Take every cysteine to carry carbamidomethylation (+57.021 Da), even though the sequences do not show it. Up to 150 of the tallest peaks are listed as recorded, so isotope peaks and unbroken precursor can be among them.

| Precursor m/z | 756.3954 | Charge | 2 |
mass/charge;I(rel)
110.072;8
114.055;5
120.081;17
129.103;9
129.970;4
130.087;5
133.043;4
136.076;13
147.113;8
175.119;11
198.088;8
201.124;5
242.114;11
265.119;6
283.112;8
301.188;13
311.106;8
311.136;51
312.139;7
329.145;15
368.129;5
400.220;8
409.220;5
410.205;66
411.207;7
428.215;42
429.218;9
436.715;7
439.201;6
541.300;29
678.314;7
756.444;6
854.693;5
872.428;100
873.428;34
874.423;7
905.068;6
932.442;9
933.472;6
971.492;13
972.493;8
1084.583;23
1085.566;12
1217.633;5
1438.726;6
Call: [+42.0106]-AQSVLVPPGPDSFR
Conf.: 0.99
PTMs: acetylation on the N-terminus; Formula: C68H106N18O21; Precursor mass error: -1.2 ppm; Explained intensity: 75%; Neutral mass: 1510.776 Da; Residues the ladder does not order: G9-D11, S12-F13
Peak identities: 114.055 [b(1)] | 120.081 [imm F] | 175.119 [y(1)] | 242.114 [b(2)] | 311.136 [b(3)-H2O] | 312.139 [b(3)-H2O isotope] | 329.145 [b(3)] | 400.220 [a(4)] | 409.220 [y(3)] | 410.205 [b(4)-H2O] | 411.207 [b(4)-H2O isotope] | 428.215 [b(4)] | 429.218 [b(4) isotope] | 436.715 [y(8)++] | 541.300 [b(5)] | 678.314 [y(6)] | 872.428 [y(8)] | 873.428 [y(8) isotope] | 971.492 [y(9)] | 972.493 [y(9) isotope] | 1084.583 [y(10)] | 1085.566 [b(11)-H2O]

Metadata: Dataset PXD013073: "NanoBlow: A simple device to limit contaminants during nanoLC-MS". Taxon: Mus musculus. Conditions of this sample: material: brain tryptic digest; dose: 100 ng peptide injected. Enzyme: trypsin. Fragmentation by HCD; spectra measured on Q Exactive.